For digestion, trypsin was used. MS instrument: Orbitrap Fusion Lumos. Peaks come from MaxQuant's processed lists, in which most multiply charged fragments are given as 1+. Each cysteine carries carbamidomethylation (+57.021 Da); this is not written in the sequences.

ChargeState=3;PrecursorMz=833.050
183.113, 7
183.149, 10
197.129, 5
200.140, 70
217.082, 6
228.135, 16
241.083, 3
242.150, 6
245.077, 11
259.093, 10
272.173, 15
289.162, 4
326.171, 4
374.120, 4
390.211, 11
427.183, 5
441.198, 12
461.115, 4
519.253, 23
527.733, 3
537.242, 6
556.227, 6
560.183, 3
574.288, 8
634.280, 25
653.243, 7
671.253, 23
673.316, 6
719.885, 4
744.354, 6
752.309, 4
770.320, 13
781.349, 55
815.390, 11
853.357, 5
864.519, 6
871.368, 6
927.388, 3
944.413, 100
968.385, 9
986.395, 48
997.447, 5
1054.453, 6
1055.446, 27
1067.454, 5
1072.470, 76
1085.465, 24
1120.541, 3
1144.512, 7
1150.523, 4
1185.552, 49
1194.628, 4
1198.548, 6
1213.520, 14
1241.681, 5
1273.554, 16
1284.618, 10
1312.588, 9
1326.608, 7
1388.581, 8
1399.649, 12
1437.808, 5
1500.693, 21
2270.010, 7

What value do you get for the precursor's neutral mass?
It is 2496.128 Da, since (m/z − 1.00728) × 3 gives that value.

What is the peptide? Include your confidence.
{"NIPIDDDDVTDVLQYFDETNR": "firm"}

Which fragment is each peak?
200.14: a2+; 217.08: int TD; 228.14: b2+; 242.15: int LQ; 245.08: int DE; 289.16: y2+; 326.17: int PID; 390.21: y3+; 441.20: int PIDD; 461.12: int DDDD; 519.25: y4+; 527.73: y8-H2O++; 556.23: int PIDDD; 634.28: y5+; 671.25: int PIDDDD; 781.35: y6+; 927.39: y7-NH3+; 944.41: y7+; 997.45: b9+; 1054.45: y8-H2O+; 1055.45: y8-NH3+; 1072.47: y8+; 1185.55: y9+; 1213.52: b11+; 1284.62: y10+; 1312.59: b12+; 1399.65: y11+; 1500.69: y12+; 2270.01: y19+

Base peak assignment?
m/z 944.413 is assigned as y7+, that is, the last 7 residues (YFDETNR), charge 1+.

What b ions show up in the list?
b2, b9, b11 and b12.